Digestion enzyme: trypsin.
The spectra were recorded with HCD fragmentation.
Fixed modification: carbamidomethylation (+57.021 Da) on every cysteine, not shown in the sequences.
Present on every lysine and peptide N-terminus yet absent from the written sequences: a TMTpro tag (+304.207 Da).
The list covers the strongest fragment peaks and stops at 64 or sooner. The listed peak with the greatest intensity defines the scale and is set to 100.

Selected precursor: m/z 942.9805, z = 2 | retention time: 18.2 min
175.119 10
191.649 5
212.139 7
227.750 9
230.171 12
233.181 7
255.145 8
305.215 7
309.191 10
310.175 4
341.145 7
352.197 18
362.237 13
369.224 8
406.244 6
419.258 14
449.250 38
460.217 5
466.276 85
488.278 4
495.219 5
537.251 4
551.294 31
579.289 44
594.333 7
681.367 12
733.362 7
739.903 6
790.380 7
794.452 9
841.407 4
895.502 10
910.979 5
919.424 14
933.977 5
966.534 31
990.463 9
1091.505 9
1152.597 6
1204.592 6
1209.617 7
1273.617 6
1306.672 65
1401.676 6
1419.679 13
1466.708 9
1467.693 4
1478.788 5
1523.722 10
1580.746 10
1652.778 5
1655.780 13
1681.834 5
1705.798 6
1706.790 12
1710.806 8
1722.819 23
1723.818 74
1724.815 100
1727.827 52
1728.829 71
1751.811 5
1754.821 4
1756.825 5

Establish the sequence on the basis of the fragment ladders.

For the precursor at m/z 942.9805 in charge state 2+, the neutral mass is 1883.946 Da.

In the y series, reading runs from the C-terminus and begins at water plus a proton (19.018):
y1 175.119: +156.101 = R
y3 369.224: +194.105 = perhaps P + P
y4 466.276: +97.052 = P
y5 594.333: +128.057 = Q
y6 681.367: +87.034 = S
y7 794.452: +113.085 = L/I
y8 895.502: +101.050 = T
y9 966.534: +71.032 = A
y? 1152.597: +186.063 = a gap that fits W, or A + D, or E + G (order open)
y? 1209.617: +57.020 = G
y? 1306.672: +97.055 = P
y? 1466.708: +160.036 = C(+57.02)
y? 1523.722: +57.014 = G
Last y ion to whole peptide (MH+): 361.23 = G with the terminal +304.21

b series, N-terminal residue first, counted from a proton (1.007):
b1 362.237: +361.230 = G with the terminal +304.21
b2 419.258: +57.021 = G
b3 579.289: +160.031 = C(+57.02)
b5 733.362: +154.073 = a gap that fits G + P (order open)
b6 790.380: +57.018 = G
b7 919.424: +129.044 = E
b8 990.463: +71.039 = A
b9 1091.505: +101.042 = T
b10 1204.592: +113.087 = L/I
b12 1419.679: +215.087 = a gap that fits N + T, or Q + S (order open)

Result: GGCPGGEATLSQP[194.105]R, incomplete where a mass is shown. Leu and Ile weigh the same, so both are written L.

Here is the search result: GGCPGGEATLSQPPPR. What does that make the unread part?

PP accounts for the 194.105 gap (calc. 194.106).
Whole peptide: calculated 1883.948 Da, measured 1883.946.

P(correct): 99%
Assignments: 466.28 (y4); 1306.67 (y13); 579.29 (b3); 449.25 (y4-NH3); 966.53 (y9); 551.29 (a3); 352.20 (y3-NH3); 919.42 (b7); 419.26 (b2); 362.24 (b1); 1419.68 (b12); 681.37 (y6); 1523.72 (y15); 895.50 (y8); 175.12 (y1); 990.46 (b8); 1466.71 (y14); 1091.51 (b9); 794.45 (y7); 255.15 (y2-NH3); 369.22 (y3); 594.33 (y5); 305.22 (whole tag); 733.36 (b5); 1209.62 (y12); 790.38 (b6); 341.15 (PGGE internal); 1204.59 (b10); 1401.68 (b12-H2O); 1152.60 (y11); 1273.62 (b11-H2O); 933.98 (parent-H2O^2)